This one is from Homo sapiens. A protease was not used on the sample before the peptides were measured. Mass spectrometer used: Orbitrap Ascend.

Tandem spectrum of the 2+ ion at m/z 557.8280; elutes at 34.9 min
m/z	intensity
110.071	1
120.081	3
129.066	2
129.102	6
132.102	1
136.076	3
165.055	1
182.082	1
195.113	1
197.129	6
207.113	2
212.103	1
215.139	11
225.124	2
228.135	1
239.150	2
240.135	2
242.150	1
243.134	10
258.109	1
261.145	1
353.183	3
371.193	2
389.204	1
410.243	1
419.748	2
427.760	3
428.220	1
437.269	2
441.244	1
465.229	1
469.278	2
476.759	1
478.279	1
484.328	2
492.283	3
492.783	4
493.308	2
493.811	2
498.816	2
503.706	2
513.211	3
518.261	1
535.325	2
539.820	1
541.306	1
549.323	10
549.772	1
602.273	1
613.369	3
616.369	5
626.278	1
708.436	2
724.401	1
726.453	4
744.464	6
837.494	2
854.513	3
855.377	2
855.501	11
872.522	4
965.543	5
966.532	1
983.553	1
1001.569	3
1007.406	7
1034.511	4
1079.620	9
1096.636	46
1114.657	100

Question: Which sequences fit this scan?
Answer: ELQKKVQEL
Probability correct: 0.99

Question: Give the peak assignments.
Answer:
132.102  y1
215.139  a2
225.124  b2-18
243.134  b2
261.145  y2
353.183  b3-18
371.193  b3
389.204  y3
427.760  b7(2+)
484.328  internal QKKV
492.283  b8(2+)
493.308  y8(2+)
616.369  y5
708.436  b6-18
726.453  b6
744.464  y6
837.494  b7-17
854.513  b7
855.501  y7-17
872.522  y7
965.543  b8-18
966.532  b8-17
983.553  b8
1114.657  parent

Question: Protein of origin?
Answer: Cyclic AMP-responsive element-binding protein 3-like protein 4 (CREB3L4, Q8TEY5), residues 258 to 266.